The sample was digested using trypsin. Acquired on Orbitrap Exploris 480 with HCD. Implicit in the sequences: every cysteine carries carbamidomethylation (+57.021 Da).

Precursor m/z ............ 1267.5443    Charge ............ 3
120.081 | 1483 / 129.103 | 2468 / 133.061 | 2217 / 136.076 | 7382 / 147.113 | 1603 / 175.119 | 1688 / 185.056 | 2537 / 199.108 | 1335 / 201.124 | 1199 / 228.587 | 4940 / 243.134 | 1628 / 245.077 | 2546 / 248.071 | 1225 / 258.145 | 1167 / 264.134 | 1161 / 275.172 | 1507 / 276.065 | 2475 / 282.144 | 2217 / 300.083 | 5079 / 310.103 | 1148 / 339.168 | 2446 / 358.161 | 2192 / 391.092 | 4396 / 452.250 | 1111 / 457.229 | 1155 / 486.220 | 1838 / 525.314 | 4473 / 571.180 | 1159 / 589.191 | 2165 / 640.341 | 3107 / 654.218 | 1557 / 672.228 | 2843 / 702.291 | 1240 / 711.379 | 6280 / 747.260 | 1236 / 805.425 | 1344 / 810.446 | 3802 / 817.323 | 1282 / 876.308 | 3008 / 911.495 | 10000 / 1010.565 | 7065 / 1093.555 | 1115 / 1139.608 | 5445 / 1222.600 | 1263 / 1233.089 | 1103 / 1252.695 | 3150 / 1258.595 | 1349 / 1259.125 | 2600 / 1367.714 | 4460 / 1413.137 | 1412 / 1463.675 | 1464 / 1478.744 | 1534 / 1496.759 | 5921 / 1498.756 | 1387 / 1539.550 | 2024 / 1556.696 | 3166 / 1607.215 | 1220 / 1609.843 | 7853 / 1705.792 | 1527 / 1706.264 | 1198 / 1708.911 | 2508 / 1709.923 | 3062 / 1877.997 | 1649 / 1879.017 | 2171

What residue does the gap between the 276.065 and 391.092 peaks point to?
They sit 115.027 apart, and that matches aspartate (D) (residue mass 115.027).

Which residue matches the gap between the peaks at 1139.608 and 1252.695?
The observed gap, 113.087, agrees with the residue mass of leucine or isoleucine (L/I), 113.084.

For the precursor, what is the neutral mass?
Neutral mass = 3 × (m/z − 1.00728) = 3799.611 Da.

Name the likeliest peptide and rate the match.
DCDPTTGETDDEGYEDEYVLEDLEVTVADHIQK - 0.99

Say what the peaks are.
{"y1+": 147.113, "y2+": 275.172, "y4+": 525.314, "y5+": 640.341, "y6+": 711.379, "y7+": 810.446, "y8+": 911.495, "y9+": 1010.565, "y10+": 1139.608, "y11+": 1252.695, "y12+": 1367.714, "y13+": 1496.759, "y14+": 1609.843, "y14++": 805.425, "y15+": 1708.911, "y21++": 1233.089, "b2+": 276.065, "b3+": 391.092, "b5+": 589.191, "b7+": 747.260, "b8+": 876.308, "y1-H2O+": 129.103, "y2-NH3+": 258.145, "y13-H2O+": 1478.744, "b5-H2O+": 571.180, "b6-H2O+": 672.228, "a2+": 248.071, "PT internal": 199.108, "VT internal": 201.124, "LE internal": 243.134, "DE internal": 245.077, "LED internal": 358.161, "VLED internal": 457.229, "PTTGE internal": 486.220, "Imm-Y": 136.076, "y15+ isotope": 1709.923}

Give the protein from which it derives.
Coatomer subunit gamma-1 (COPG1, Q9Y678), residues 734 to 766.

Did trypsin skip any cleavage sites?
None present.

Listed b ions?
b2, b3, b5, b7 and b8.